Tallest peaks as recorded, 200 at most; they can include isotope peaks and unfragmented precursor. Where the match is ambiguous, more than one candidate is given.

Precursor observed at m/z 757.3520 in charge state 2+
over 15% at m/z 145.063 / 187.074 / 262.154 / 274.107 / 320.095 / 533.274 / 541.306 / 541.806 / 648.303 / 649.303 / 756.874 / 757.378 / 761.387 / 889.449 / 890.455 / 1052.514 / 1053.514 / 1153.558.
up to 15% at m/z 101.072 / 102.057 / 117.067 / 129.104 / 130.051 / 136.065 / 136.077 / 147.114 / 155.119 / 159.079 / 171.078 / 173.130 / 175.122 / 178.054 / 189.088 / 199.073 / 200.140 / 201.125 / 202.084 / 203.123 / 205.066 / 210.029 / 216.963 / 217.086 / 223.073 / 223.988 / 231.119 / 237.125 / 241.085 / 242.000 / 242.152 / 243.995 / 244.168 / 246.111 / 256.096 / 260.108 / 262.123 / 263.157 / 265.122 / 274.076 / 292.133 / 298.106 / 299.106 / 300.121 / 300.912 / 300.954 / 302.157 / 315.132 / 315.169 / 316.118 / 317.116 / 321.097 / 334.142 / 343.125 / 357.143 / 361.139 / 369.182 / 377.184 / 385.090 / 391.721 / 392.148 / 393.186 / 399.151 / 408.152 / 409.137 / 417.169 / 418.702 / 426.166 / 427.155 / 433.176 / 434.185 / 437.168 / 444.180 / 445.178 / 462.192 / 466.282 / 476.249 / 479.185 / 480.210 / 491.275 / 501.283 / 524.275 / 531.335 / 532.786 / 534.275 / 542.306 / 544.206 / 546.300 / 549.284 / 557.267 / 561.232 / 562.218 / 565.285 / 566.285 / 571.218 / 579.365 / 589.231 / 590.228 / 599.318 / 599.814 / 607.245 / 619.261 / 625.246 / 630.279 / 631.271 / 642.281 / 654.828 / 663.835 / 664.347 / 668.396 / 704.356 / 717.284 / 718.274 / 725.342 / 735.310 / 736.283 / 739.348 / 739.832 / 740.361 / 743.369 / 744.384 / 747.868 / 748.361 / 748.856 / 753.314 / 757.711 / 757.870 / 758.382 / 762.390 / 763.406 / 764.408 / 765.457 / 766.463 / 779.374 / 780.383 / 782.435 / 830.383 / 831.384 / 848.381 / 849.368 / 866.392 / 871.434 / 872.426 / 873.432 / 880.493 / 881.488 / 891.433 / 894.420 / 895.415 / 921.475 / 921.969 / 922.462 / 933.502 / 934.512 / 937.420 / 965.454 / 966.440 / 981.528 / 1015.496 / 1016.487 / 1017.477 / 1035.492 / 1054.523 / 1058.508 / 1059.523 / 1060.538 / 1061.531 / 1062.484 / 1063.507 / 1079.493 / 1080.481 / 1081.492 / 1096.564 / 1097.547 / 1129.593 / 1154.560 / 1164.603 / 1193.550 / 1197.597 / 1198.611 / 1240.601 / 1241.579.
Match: SGESTYQIN[Deamidated]GVDSR
Confidence: 99%
Modifications: deamidation on N9
Chemical formula: C61H96N18O27
Precursor error: +13.3 ppm
Matched intensity: 52%
Observed mass: 1512.689 Da
Ions assigned: 175.122 = y1; 262.154 = y2; 377.184 = y3; 476.249 = y4; 533.274 = y5; 648.303 = y6; 761.387 = y7; 889.449 = y8; 1052.514 = y9; 1153.558 = y10; 1240.601 = y11; 145.063 = b2; 274.107 = b3; 361.139 = b4; 462.192 = b5; 625.246 = b6; 753.314 = b7; 866.392 = b8; 631.271 = y6-NH3; 743.369 = y7-H2O; 871.434 = y8-H2O; 872.426 = y8-NH3; 1035.492 = y9-NH3; 256.096 = b3-H2O; 343.125 = b4-H2O; 444.180 = b5-H2O; 607.245 = b6-H2O; 735.310 = b7-H2O; 736.283 = b7-NH3; 848.381 = b8-H2O; 849.368 = b8-NH3; 117.067 = a2; 246.111 = a3; 159.079 = int(GE-CO); 171.078 = int(ST-H2O); 187.074 = int(GE); 189.088 = int(ST); 199.073 = int(ES-H2O); 217.086 = int(ES); 237.125 = int(TY-CO); 242.152 = int(QI); 265.122 = int(TY); 292.133 = int(YQ); 101.072 = imm Q; 102.057 = imm E; 136.077 = imm Y; 263.157 = y2 13C; 534.275 = y5 13C; 649.303 = y6 13C; 762.390 = y7 13C; 873.432 = y8-NH3 13C; 890.455 = y8 13C; 1053.514 = y9 13C; 1054.523 = y9 13C2; 1154.560 = y10 13C

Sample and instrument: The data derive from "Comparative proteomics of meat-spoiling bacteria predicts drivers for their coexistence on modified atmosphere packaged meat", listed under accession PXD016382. Conditions of this sample: material: bacterial cells; medium: meat simulation medium; time: exponential growth phase. Proteolytic enzyme: trypsin. Tandem mass spectra were obtained on Q Exactive HF-X by means of HCD fragmentation.